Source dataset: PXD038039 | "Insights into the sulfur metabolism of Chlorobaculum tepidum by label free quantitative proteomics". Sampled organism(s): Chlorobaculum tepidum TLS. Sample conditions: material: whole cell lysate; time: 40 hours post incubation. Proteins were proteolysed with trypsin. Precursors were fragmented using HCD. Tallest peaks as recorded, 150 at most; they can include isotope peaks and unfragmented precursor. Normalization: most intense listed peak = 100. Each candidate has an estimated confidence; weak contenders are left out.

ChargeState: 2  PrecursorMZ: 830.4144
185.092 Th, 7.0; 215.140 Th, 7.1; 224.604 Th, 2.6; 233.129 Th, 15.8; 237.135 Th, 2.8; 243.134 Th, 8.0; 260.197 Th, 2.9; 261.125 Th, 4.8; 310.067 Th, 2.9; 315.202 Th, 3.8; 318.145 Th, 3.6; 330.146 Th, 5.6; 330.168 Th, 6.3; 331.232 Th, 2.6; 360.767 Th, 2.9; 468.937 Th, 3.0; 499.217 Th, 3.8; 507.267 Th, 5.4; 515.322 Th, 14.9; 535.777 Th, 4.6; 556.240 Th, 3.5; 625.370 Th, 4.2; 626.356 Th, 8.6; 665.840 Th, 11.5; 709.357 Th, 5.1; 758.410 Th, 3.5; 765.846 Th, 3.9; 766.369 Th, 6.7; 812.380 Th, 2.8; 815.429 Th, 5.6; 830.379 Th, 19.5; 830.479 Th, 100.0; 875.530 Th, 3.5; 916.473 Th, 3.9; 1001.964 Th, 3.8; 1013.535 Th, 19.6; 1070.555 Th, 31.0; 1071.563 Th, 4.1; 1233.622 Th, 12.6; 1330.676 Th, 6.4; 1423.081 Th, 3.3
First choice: LESPYGPTGDQPSAIK, very strong
Modified residues: none
Precursor mass error: -0.6 ppm
Intensity explained: 54%
Cleavages seen: 11 of 15
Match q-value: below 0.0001
Protein: UvrABC system protein B (uvrB, Q8KC79)
Taxon: Chlorobaculum tepidum
Measured neutral mass: 1658.814 Da
Peaks accounted for: 1070.555 y11, 1013.535 y10, 233.129 internal-PY-CO, 515.322 y5, 1233.622 y12, 665.840 y13++, 626.356 y6-NH3, 243.134 b2, 215.140 a2, 185.092 internal-SP, 1330.676 y13, 330.168 b3, 815.429 y8, 507.267 y10++, 709.357 y14++, 261.125 internal-PY, 535.777 y11++, 625.370 y6-H2O, 1071.563 y11 iso1, 916.473 y9, 499.217 internal-PTGDQ, 318.145 internal-PYG, 758.410 y7, 260.197 y2, 331.232 y3